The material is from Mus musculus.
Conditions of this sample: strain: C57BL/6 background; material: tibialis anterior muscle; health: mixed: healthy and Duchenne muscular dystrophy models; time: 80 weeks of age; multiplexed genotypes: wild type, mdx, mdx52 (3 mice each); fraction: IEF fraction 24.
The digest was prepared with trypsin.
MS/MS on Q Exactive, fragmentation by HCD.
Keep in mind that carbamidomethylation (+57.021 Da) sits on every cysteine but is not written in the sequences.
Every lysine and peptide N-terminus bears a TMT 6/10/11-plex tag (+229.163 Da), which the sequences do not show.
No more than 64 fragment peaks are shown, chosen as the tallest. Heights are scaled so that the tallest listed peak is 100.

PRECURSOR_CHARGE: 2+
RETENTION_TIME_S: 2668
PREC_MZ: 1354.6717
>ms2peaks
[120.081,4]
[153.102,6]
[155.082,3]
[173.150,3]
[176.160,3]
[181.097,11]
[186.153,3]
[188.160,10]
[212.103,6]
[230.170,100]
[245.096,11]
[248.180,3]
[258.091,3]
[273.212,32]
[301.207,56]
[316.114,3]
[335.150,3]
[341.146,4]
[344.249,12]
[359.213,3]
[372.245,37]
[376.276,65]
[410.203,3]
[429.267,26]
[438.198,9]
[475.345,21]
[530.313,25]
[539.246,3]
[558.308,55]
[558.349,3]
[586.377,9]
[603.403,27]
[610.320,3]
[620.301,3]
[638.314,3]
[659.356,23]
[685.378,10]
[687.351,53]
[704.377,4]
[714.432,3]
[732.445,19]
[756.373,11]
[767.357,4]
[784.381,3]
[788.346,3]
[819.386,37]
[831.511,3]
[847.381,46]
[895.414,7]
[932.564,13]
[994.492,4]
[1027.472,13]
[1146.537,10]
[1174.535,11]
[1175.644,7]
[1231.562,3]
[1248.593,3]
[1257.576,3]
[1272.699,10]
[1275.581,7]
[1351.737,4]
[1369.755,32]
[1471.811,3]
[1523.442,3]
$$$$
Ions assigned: 120.081: imm(F), 155.082: internal-PG, 212.103: internal-PGG, 230.170: intact tag, 245.096: internal-PM(+15.99), 258.091: internal-CP, 273.212: a1, 301.207: b1, 316.114: internal-GEE, 341.146: internal-PGGE, 344.249: a2, 372.245: b2, 376.276: y1, 429.267: b3, 438.198: internal-PPGGE, 475.345: y2, 530.313: a4, 539.246: internal-PPGGET, 558.308: b4, 586.377: y3-NH3, 603.403: y3, 659.356: a5, 685.378: y11++, 687.351: b5, 714.432: y4-H2O, 732.445: y4, 819.386: a6, 831.511: y5, 847.381: b6, 932.564: y6, 1027.472: b8-CH4SO, 1174.535: b9-CH4SO, 1175.644: y9, 1272.699: y10, 1275.581: b10-CH4SO, 1351.737: y11-H2O, 1369.755: y11
Best match: AAGEECPM(+15.99)FTPPGGETVEQVK
ID confidence: very high, 99%
Competing matches: n/a
Chemical formula: C111[13C]8H188N26[15N]2O39S2 | Calculated monoisotopic mass: 2707.3239 Da | Precursor error: +1.8 ppm | Share of listed intensity explained: 87% | Measured neutral mass: 2707.329 Da | Order not shown by the fragments: P7-T10, G13-E15